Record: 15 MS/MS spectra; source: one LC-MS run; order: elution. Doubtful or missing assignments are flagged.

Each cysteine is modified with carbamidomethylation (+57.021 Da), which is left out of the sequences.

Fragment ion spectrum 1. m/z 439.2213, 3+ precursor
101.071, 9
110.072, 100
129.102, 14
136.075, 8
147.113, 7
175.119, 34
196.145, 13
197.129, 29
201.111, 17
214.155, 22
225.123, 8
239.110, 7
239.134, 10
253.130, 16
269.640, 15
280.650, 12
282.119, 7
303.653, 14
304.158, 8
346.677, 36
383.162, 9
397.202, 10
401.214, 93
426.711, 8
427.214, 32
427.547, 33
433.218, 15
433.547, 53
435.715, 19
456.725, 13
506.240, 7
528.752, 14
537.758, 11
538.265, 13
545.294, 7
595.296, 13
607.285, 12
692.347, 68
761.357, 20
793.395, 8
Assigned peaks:
  101.071 a1
  110.072 imm H
  175.119 y1
  201.111 y3^2
  214.155 a2
  225.123 b2-NH3
  253.130 b5-H2O^2
  269.640 y4^2
  282.119 int GSH
  303.653 b6-H2O^2
  304.158 y2
  346.677 y6^2
  397.202 y7^2
  401.214 y3
  433.218 parent-H2O^3
  433.547 parent-NH3^3
  456.725 y8-H2O^2
  506.240 b5-NH3
  528.752 y10-H2O^2
  537.758 y10^2
  595.296 y5
  607.285 b6-NH3
  692.347 y6
  761.357 b8-NH3
  793.395 y7
Peptide: QLGSHTPGHPER
Certainty: confident, 99%
Alternative assignments: none found
Chemical formula: C55H86N20O18; Precursor mass error: -0.6 ppm; Protein match: Transketolase (GL50803_009704, A8BVD3); Observed mass: 1314.642 Da; Order not fixed by the main ion series: Q1-L2, G3-H5

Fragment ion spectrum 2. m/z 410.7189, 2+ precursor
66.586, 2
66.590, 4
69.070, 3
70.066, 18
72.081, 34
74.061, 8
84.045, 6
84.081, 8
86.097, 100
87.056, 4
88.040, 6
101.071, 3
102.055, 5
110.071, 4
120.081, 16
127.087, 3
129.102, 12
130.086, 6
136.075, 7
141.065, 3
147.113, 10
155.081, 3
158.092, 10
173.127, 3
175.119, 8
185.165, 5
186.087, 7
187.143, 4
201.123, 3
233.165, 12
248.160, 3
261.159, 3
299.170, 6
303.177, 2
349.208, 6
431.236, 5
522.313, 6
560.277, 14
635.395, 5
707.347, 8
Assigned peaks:
  84.045 imm E-H2O
  86.097 imm L/I
  101.071 imm Q
  102.055 imm E
  120.081 imm F
  158.092 y1-NH3
  175.119 y1
  186.087 int QG
  233.165 a2
  261.159 b2
  303.177 y3
  431.236 y4
  560.277 y5
  707.347 y6
Peptide: IFEQGAR
Certainty: probable, 90%
Alternative assignments: none found
Chemical formula: C36H57N11O11; Precursor mass error: -0.8 ppm; Protein match: Uncharacterized protein (GL50803_008974, A8BCH6); Observed mass: 819.423 Da; Order not fixed by the main ion series: G5-A6

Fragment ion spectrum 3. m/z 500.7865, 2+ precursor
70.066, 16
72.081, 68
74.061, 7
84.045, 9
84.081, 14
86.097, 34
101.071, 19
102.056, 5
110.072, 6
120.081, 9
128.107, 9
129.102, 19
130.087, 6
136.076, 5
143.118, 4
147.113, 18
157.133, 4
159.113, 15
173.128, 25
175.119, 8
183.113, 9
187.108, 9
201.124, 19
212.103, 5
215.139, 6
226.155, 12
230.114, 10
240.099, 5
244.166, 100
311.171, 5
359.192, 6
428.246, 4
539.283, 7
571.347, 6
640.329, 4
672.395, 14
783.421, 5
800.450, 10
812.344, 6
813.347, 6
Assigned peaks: none
Peptide: no reliable match
Observed mass: 999.558 Da

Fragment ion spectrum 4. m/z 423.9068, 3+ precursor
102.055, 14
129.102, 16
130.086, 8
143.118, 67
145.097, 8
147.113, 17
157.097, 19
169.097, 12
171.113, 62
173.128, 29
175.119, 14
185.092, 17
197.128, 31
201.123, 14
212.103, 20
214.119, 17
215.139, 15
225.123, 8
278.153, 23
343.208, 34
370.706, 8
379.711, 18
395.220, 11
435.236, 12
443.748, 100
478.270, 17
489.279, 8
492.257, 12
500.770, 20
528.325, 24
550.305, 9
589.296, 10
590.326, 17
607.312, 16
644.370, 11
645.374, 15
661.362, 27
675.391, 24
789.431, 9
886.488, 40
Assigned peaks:
  143.118 a2
  169.097 int PA
  171.113 b2
  175.119 y1
  212.103 int NP
  214.119 int VN
  343.208 y3
  395.220 y7^2
  435.236 y8-NH3^2
  443.748 y8^2
  492.257 y9-NH3^2
  500.770 y9^2
  528.325 y5
  550.305 y10^2
  675.391 y6
  789.431 y7
  886.488 y8
Peptide: VAVNPNFGKPAR
Certainty: confident, 99%
Alternative assignments: none found
Chemical formula: C57H92N18O15; Precursor mass error: -0.3 ppm; Protein match: Acyl-CoA synthetase (GL50803_0086511, A0A644F3M5); Observed mass: 1268.699 Da; Order not fixed by the main ion series: V1-A2, G8-K9, P10-A11

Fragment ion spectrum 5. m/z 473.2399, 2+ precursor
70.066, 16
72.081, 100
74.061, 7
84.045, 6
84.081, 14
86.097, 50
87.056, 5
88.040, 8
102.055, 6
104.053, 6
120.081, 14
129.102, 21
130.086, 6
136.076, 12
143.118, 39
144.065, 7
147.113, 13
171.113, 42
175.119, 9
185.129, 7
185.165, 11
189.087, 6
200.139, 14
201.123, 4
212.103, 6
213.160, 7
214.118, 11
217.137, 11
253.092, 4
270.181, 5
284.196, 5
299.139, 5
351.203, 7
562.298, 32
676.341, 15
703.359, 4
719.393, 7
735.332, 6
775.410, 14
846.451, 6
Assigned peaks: none
Peptide: unassigned
Observed mass: 944.465 Da

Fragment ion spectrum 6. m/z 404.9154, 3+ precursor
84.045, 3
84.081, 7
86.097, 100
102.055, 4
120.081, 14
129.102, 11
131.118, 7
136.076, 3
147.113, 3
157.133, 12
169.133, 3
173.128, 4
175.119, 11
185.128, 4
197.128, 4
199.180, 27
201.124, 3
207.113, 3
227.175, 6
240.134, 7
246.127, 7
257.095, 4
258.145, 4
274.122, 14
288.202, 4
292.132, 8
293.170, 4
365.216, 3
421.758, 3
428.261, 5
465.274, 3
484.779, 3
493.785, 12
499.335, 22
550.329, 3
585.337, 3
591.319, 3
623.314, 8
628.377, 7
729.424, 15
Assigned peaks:
  84.045 imm E-H2O
  84.081 imm K-NH3
  86.097 imm L/I
  102.055 imm E
  169.133 int PV-CO
  173.128 int SL-CO
  175.119 y1
  197.128 int PV
  199.180 a2
  201.124 int SL
  227.175 b2
  240.134 int LGS-H2O
  258.145 int LGS
  365.216 y6^2
  421.758 y7^2
  465.274 y8^2
  484.779 y9-H2O^2
  493.785 y9^2
  499.335 y4
  550.329 y10^2
  628.377 y5
  729.424 y6
Peptide: LLGSLTEPVKR
Certainty: confident, 99%
Alternative assignments: none found
Chemical formula: C54H97N15O16; Precursor mass error: +0.5 ppm; Protein match: Trophozoite antigen GTA-2 (GL50803_0015427, A0A644F2V1); Observed mass: 1211.724 Da; Order not fixed by the main ion series: P8-K10

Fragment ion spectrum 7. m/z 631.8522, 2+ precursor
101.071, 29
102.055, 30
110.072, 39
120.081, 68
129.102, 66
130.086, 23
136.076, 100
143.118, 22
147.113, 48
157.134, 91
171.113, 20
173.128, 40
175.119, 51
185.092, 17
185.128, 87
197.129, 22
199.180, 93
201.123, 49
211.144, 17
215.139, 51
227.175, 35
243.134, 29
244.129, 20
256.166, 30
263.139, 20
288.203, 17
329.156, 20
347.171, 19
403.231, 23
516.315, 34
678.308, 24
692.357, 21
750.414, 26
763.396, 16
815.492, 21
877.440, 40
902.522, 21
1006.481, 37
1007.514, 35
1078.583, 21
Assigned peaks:
  102.055 imm E
  129.102 y1-H2O
  130.086 y1-NH3
  136.076 imm Y
  147.113 y1
  157.134 a2
  185.128 b2
  256.166 b3
  1078.583 y10
Peptide: ALASSEAPYLLK
Certainty: possible, 50%
Alternative assignments: none found
Observed mass: 1261.690 Da
Probable second peptide in the scan: AAIENACMILR (2+, m/z 631.32): y1 175.119, y2 288.203, y5 692.357, y6 763.396, y7 877.440, y8 1006.481

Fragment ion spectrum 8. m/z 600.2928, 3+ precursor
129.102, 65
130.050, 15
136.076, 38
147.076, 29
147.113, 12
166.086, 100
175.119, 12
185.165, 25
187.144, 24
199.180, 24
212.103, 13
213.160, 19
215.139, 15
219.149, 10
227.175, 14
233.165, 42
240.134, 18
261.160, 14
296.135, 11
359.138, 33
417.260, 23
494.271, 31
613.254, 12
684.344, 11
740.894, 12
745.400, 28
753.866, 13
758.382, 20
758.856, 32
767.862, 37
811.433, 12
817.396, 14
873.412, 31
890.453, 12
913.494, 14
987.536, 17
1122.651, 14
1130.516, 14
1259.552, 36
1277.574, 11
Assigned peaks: none
Peptide: unknown
Observed mass: 1797.857 Da

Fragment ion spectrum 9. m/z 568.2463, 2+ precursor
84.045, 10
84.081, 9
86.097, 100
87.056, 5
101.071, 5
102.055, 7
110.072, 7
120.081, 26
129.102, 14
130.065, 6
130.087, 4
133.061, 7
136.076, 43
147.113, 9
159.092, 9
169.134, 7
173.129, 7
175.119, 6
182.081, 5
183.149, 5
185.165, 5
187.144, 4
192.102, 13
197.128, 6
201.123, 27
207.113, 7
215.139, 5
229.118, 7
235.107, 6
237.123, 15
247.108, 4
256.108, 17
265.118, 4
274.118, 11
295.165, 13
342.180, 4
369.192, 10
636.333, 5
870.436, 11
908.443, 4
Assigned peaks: none
Peptide: no confident match
Observed mass: 1134.478 Da

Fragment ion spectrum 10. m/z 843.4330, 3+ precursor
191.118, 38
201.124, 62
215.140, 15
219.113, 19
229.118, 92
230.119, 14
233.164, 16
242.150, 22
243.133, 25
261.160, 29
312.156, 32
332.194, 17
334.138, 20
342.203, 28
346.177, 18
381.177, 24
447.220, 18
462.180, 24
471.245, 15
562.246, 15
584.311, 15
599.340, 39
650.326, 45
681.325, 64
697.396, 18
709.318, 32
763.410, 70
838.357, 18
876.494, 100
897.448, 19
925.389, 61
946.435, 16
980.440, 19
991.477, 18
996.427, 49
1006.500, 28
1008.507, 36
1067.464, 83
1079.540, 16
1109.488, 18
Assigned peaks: none
Peptide: unassigned
Observed mass: 2527.277 Da

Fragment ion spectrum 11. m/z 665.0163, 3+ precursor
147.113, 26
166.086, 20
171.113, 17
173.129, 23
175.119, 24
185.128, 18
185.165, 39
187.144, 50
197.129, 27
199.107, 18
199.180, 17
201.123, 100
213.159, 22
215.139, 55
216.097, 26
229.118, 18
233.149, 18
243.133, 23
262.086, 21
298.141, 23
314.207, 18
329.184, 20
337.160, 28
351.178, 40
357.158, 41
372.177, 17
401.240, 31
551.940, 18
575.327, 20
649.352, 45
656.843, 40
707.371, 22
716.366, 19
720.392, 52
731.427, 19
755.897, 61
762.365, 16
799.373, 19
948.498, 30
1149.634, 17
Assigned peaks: none
Peptide: no reliable match
Observed mass: 1992.027 Da

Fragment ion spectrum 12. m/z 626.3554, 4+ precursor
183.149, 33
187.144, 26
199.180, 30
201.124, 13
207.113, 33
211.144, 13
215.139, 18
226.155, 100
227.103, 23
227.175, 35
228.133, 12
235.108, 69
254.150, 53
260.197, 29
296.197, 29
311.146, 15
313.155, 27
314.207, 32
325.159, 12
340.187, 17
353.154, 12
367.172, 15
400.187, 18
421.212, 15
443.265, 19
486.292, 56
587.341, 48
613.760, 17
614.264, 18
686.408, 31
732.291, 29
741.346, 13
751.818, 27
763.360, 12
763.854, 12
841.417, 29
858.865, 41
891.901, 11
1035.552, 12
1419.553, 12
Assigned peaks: none
Peptide: unidentified
Observed mass: 2501.392 Da

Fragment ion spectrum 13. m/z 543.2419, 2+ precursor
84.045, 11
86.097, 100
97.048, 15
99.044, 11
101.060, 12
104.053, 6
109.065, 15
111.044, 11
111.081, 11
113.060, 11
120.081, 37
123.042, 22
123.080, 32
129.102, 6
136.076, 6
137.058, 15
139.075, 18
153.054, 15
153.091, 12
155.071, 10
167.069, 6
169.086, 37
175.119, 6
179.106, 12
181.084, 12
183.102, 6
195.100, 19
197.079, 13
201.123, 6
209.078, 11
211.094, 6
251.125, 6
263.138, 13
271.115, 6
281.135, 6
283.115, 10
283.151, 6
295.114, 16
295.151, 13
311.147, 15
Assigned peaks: none
Peptide: unknown
Observed mass: 1084.469 Da

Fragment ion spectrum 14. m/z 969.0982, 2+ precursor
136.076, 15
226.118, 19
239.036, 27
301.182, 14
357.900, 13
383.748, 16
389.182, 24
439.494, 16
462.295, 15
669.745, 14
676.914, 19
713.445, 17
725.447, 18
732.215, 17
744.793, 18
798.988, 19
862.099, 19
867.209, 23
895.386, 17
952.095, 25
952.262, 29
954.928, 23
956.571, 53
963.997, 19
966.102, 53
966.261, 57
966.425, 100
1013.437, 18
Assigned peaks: none
Peptide: none found
Observed mass: 1936.182 Da

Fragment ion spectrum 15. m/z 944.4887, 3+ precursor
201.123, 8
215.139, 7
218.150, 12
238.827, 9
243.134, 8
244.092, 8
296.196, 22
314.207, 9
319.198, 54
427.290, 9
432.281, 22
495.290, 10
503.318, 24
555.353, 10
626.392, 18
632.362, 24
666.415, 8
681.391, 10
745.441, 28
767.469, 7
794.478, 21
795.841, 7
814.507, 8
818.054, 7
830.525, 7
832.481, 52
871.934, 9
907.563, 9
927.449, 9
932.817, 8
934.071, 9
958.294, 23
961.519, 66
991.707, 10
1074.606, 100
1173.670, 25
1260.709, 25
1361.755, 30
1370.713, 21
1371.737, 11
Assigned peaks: none
Peptide: no confident match
Observed mass: 2830.444 Da

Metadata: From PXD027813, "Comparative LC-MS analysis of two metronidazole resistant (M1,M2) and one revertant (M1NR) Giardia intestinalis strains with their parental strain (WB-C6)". The sample was obtained from Giardia lamblia ATCC 50803. Sample conditions: material: trophozoite cells; medium: TYI-S-33; strain: WB-C6; genotype: parental, metronidazole sensitive. Digest: trypsin. Fragmentation by HCD; spectra measured on Q Exactive Plus.